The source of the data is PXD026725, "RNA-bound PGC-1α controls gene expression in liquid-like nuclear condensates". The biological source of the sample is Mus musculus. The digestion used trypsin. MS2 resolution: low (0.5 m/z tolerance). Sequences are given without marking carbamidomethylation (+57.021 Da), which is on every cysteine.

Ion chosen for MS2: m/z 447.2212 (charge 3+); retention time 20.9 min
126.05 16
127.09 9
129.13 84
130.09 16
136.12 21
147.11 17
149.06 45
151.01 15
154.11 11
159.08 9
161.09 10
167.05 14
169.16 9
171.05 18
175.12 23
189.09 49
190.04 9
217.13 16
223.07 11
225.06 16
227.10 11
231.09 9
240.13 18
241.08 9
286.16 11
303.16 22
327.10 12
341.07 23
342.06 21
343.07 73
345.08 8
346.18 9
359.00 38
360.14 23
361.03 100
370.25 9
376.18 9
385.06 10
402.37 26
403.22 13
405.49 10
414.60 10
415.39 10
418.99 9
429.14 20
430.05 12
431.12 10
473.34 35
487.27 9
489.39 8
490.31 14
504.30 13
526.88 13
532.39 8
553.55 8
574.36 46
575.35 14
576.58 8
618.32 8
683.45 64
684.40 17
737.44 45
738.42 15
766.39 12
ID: SEEEKYTAVQR (confidence 0.99)
Chemical formula: C56H90N16O22
Mass error: +0.2 ppm
Explained intensity: 27%
Bond coverage: 8 of 10
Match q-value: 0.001
Protein match: Ataxin-2 (Atxn2, O70305)
Location: 435-445
Taxon: Mus musculus
Order not shown by the fragments: S1-E2, E4-K5
Marked peaks: immonium Y (136.12), y1 (175.12), a2 (189.09), b2 (217.13), y2-NH3 (286.16), y2 (303.16), b3 (346.18), y3 (402.37), y4 (473.34), y5 (574.36), y5 13C (575.35), y6 (737.44), y6 13C (738.42), b6 (766.39)